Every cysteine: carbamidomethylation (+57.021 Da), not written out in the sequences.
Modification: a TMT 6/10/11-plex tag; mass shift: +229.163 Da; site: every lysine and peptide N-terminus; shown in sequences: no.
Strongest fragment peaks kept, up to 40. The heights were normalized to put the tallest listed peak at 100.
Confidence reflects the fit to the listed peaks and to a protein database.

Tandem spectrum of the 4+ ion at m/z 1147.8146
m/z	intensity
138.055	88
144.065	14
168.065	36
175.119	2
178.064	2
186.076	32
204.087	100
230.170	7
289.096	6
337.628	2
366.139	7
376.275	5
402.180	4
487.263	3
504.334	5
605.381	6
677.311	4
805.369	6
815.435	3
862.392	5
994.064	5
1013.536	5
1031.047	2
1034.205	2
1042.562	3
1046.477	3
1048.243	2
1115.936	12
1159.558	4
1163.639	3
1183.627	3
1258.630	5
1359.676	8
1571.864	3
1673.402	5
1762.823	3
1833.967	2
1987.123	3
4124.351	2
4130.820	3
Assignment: GTCEQGPSIVTPPKDIWNVTGAK, glycosylated (about 1445 Da of glycan, composition uncertain), taking the precursor as the M+1 isotope peak
P(correct): 90%
Lower-ranked matches: nothing close
Neutral mass: 4587.229 Da
Ions assigned:
138.055: HexNAc fragment oxonium
144.065: HexNAc fragment oxonium
168.065: HexNAc-2H2O oxonium
186.076: HexNAc-H2O oxonium
204.087: HexNAc oxonium
230.170: intact tag
366.139: HexHexNAc oxonium
376.275: y1
504.334: y3
605.381: y4
677.311: b4
805.369: b5
862.392: b6
1013.536: b15²⁺
1046.477: b8
1048.243: Y0³⁺
1115.936: Y1³⁺
1159.558: b9
1183.627: Y2³⁺
1258.630: b10
1359.676: b11
1571.864: Y0²⁺
1673.402: Y1²⁺

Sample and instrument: The sample was obtained from Mus musculus. Sample details: material: primary lung fibroblasts; tmt channels: control, hypoosmotic, hyperosmotic, low temperature, high temperature (duplicates) mixed in one run. The digestion used trypsin. These are HCD spectra acquired on Q Exactive.